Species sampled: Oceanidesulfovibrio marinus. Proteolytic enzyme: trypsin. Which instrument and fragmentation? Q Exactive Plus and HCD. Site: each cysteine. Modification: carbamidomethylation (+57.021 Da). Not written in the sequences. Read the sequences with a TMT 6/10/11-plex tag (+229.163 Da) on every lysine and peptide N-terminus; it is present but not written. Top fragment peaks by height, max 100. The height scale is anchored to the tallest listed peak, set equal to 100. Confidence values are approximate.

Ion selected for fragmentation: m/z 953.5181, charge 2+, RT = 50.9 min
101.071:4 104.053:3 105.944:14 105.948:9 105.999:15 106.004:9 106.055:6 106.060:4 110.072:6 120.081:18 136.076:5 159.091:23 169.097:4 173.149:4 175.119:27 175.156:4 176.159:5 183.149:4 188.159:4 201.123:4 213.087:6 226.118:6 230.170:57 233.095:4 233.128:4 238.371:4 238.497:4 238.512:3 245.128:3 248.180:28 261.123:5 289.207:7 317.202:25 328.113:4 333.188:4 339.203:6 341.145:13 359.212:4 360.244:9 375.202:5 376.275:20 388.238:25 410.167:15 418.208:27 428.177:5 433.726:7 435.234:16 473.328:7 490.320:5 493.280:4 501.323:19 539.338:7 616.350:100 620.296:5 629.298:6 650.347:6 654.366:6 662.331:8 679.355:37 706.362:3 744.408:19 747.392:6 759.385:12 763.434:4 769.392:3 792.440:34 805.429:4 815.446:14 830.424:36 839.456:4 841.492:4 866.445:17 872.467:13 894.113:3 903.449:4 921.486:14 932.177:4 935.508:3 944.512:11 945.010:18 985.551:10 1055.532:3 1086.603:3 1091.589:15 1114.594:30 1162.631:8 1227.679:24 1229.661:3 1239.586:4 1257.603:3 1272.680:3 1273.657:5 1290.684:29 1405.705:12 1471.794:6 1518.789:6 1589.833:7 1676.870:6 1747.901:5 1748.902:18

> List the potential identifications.
SALDQAGIEIPFPYR
Reliability: 0.99

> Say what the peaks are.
{"imm Q": 101.071, "imm F": 120.081, "imm Y": 136.076, "y1": 175.119, "whole tag": 230.170, "internal PY-CO": 233.128, "internal PF": 245.128, "internal PY": 261.123, "a1": 289.207, "b1": 317.202, "a2": 360.244, "b2": 388.238, "y3-NH3": 418.208, "y3": 435.234, "a3": 473.328, "b3": 501.323, "b4": 616.350, "y5-NH3": 662.331, "y5": 679.355, "b5": 744.408, "y6": 792.440, "b6": 815.446, "b7": 872.467, "y7": 921.486, "prec-H2O^2": 944.512, "prec-NH3^2": 945.010, "b8": 985.551, "a9": 1086.603, "y9": 1091.589, "b9": 1114.594, "y10": 1162.631, "b10": 1227.679, "y11-H2O": 1272.680, "y11-NH3": 1273.657, "y11": 1290.684, "y12": 1405.705, "b12": 1471.794, "y13": 1518.789, "y14": 1589.833}

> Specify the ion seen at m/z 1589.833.
m/z 1589.833: y14, the last 14 residues (ALDQAGIEIPFPYR), charge 1+.

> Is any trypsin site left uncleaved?
No missed sites.

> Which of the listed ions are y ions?
y1, y3, y5, y6, y7, y9, y10, y11, y12, y13 and y14.

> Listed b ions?
b1, b2, b3, b4, b5, b6, b7, b8, b9, b10 and b12.